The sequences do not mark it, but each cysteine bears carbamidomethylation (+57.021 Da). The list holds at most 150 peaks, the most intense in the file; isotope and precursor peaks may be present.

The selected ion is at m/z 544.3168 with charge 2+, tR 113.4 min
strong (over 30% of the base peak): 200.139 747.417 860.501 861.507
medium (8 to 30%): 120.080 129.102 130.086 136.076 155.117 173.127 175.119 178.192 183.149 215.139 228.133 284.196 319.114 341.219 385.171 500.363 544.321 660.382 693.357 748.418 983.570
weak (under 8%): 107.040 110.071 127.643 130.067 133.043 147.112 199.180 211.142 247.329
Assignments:
* 175.119 = y1
* 500.363 = y4
* 660.382 = y5
* 747.417 = y6
* 860.501 = y7
* 228.133 = b2
* 341.219 = b3
* 200.139 = a2
* 544.321 = parent 2+
* 133.043 = imm(C(cam))
* 748.418 = y6 iso1
* 861.507 = y7 iso1
Peptide: NLLSCLLVR, very strong, 99%
Modifications: only the fixed ones
Calculated mass: 1086.6220 Da
Error: -2.7 ppm
Share of listed intensity explained: 65%
Source protein: Cullin-9 (CUL9, Q8IWT3)
Residues: 1870-1878
Protein's organism: Homo sapiens
Order taken from the database: N1-L2, L6-V8

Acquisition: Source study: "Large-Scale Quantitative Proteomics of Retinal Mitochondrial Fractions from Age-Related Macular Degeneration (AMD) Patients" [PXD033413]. Sample: Homo sapiens. Recorded for this sample: material: retinal pigment epithelium, organelle-enriched fraction; clinical group: no AMD (Minnesota Grading System stage 1). Enzymatic digestion was performed using trypsin. Instrument | Orbitrap Fusion Lumos.